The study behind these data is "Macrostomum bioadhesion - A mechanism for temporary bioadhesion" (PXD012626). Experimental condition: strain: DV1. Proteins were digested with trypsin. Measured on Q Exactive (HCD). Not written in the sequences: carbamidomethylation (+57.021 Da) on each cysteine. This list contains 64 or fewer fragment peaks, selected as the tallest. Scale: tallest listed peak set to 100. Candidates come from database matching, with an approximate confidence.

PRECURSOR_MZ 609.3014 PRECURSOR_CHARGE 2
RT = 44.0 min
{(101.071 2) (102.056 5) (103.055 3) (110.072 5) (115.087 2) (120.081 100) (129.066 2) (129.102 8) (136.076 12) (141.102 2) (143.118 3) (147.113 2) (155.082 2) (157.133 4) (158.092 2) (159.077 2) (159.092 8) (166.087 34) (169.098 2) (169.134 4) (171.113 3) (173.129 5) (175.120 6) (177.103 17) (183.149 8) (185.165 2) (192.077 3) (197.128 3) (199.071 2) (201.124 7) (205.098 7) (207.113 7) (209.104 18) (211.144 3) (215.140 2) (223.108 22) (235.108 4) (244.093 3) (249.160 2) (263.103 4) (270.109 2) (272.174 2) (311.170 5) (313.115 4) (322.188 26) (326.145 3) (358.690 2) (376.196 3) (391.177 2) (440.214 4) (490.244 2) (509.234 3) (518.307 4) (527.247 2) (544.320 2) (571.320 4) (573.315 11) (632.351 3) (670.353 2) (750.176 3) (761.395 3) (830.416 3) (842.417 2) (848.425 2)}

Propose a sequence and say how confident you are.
{"AHLPVNESFGF": "99%"}

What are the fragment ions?
immonium E (102.056); immonium H (110.072); immonium F (120.081); y1 (166.087); int PV-CO (169.134); int LP-CO (183.149); int PV (197.128); y2-H2O (205.098); int SF-CO (207.113); b2 (209.104); int LP (211.144); y2 (223.108); int SF (235.108); int NE (244.093); int PVN (311.170); b3 (322.188); int PVNE (440.214); b5 (518.307); int PVNES (527.247); b6 (632.351); b7 (761.395); b8-H2O (830.416); b8 (848.425)

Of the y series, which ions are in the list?
y1 and y2.

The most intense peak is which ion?
Ion immonium F is the peak at m/z 120.081: the immonium ion of phenylalanine.

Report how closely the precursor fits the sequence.
The calculated m/z equals 609.3011; accordingly, the error equals +0.5 ppm.